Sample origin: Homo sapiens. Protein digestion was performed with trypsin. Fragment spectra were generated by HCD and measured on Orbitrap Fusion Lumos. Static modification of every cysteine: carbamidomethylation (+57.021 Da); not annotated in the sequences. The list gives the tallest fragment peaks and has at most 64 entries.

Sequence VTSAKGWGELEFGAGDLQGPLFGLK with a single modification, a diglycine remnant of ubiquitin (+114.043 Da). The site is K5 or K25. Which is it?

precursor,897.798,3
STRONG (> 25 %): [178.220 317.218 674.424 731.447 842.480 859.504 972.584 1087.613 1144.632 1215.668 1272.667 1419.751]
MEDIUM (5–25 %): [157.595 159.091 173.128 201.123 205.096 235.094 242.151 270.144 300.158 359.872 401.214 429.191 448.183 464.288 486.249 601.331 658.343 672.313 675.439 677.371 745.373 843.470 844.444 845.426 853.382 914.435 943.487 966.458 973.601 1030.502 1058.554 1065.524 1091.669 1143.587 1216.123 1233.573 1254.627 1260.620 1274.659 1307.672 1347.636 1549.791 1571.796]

K5 is the site: VTSAK[GG]GWGELEFGAGDLQGPLFGLK. K5 accounts for y7 at 731.447, y9 at 972.584 and y11 at 1144.632, which K25 cannot do.

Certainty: 0.99
Ions assigned:
731.447 → y7
1144.632 → y11
972.584 → y9
859.504 → y8
842.480 → y8-NH3
1419.751 → y14
317.218 → y3
1087.613 → y10
674.424 → y6
1215.668 → y12
464.288 → y4
201.123 → b2
601.331 → b5
1254.627 → b11-H2O
844.444 → b7
173.128 → a2
1143.587 → b10
658.343 → b6
205.096 → internal-FG
1030.502 → b9
401.214 → internal-SAK[GG]
300.158 → internal-GEL
486.249 → internal-K[GG]GW
242.151 → internal-LQ
270.144 → b3-H2O
159.091 → immonium W